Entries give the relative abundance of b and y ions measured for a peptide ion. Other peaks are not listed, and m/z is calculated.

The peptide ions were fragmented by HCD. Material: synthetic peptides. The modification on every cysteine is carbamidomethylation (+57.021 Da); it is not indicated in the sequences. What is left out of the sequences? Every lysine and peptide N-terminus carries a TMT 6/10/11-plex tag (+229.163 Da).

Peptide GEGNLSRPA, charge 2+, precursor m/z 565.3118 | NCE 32
187.108 (27) "y2"
416.234 (8) "b2"
430.241 (4) "y4"
472.262 (100) "b7^2+"
473.256 (2) "b3"
520.788 (5) "b8^2+"
543.325 (3) "y5"
587.299 (11) "b4"
700.383 (10) "b5"
714.389 (8) "y7"
787.415 (8) "b6"
843.432 (3) "y8"

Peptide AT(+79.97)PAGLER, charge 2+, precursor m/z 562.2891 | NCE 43
175.119 (100) "y1"
301.207 (43) "b1"
304.162 (7) "y2"
321.682 (2) "y6^2+"
417.246 (3) "y3"
474.267 (10) "y4"
482.221 (8) "b2"
545.304 (6) "y5"
579.274 (2) "b3"
642.357 (79) "y6"
650.311 (2) "b4"
707.333 (5) "b5"

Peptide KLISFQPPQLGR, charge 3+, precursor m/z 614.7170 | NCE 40
175.119 (22) "y1"
232.140 (7) "y2"
285.672 (10) "y5^2+"
294.218 (39) "b1^2+"
334.198 (12) "y6^2+"
345.224 (9) "y3"
350.760 (54) "b2^2+"
407.302 (44) "b3^2+"
450.818 (63) "b4^2+"
473.283 (5) "y4"
524.352 (36) "b5^2+"
570.336 (47) "y5"
587.428 (18) "b1"
588.381 (60) "b6^2+"
636.908 (2) "b7^2+"
667.389 (100) "y6"
685.434 (2) "b8^2+"
700.512 (11) "b2"
749.463 (2) "b9^2+"
795.447 (10) "y7"
813.596 (10) "b3"
834.516 (4) "b11^2+"
900.628 (13) "b4"
942.516 (14) "y8"
1029.548 (38) "y9"
1047.697 (8) "b5"
1142.632 (14) "y10"
1175.755 (11) "b6"
1255.716 (12) "y11"

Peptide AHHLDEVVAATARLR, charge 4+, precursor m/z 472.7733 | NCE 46
175.119 (44) "y1"
219.637 (2) "b2^2+"
288.166 (17) "b3^2+"
288.203 (8) "y2"
301.207 (85) "b1"
308.698 (1) "y5^2+"
344.217 (4) "y6^2+"
344.708 (4) "b4^2+"
379.735 (5) "y7^2+"
401.222 (2) "b9^3+"
402.222 (21) "b5^2+"
429.269 (7) "y8^2+"
438.266 (100) "b2"
466.743 (13) "b6^2+"
478.804 (5) "y9^2+"
515.341 (2) "y4"
516.277 (2) "b7^2+"
543.325 (6) "y10^2+"
575.325 (8) "b3"
600.838 (4) "y11^2+"
616.389 (3) "y5"
687.426 (5) "y6"
688.409 (2) "b4"
758.463 (8) "y7"
857.532 (3) "y8"

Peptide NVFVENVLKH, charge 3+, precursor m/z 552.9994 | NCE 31
156.077 (100) "y1"
257.171 (6) "y2^2+"
313.713 (16) "y3^2+"
344.213 (3) "b1"
363.247 (8) "y4^2+"
420.269 (8) "y5^2+"
443.282 (12) "b2"
484.790 (3) "y6^2+"
513.335 (37) "y2"
534.324 (3) "y7^2+"
590.350 (26) "b3"
626.419 (29) "y3"
689.418 (23) "b4"
725.487 (5) "y4"
751.461 (52) "b9^2+"
818.461 (20) "b5"
839.530 (5) "y5"
932.504 (21) "b6"
968.573 (3) "y6"
1031.572 (8) "b7"